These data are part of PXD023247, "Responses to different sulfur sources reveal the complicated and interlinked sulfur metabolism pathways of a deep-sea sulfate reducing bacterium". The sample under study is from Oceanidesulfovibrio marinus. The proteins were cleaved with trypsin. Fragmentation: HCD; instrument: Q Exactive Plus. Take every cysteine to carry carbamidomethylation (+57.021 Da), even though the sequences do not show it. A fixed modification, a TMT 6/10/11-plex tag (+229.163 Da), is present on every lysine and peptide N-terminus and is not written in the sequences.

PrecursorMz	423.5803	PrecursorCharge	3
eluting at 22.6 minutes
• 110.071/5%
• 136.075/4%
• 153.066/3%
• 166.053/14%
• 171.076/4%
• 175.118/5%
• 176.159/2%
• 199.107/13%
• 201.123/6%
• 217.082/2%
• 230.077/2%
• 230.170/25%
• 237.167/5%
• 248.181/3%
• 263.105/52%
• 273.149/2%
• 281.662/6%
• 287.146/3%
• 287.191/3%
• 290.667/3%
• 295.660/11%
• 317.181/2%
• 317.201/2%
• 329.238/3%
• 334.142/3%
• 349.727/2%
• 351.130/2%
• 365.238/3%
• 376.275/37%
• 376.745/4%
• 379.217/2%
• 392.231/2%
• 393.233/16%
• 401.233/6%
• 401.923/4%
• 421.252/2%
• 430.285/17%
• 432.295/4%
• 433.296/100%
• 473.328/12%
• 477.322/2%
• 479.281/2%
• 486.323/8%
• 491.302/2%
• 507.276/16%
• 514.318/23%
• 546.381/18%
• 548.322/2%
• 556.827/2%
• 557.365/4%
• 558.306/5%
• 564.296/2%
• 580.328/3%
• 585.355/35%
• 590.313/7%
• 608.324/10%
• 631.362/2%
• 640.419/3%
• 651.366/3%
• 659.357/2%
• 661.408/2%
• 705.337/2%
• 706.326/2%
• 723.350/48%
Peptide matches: {"YNTDIGK": "firm, 99%"}
Formula: C51[13C]8H95N11[15N]2O17 | Theoretical neutral mass: 1267.7178 Da | Error: +1.0 ppm | Intensity explained: 49% | Backbone bonds with an ion: 6 of 6 | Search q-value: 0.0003 | Residues the ladder does not order: none
Explained peaks:
376.28: y1
433.30: y2
546.38: y3
661.41: y4
393.23: b1
507.28: b2
608.32: b3
723.35: b4
590.31: b3-H2O
705.34: b4-H2O
706.33: b4-NH3
365.24: a1
479.28: a2
580.33: a3
217.08: internal TD
136.08: Imm-Y
230.17: tag ion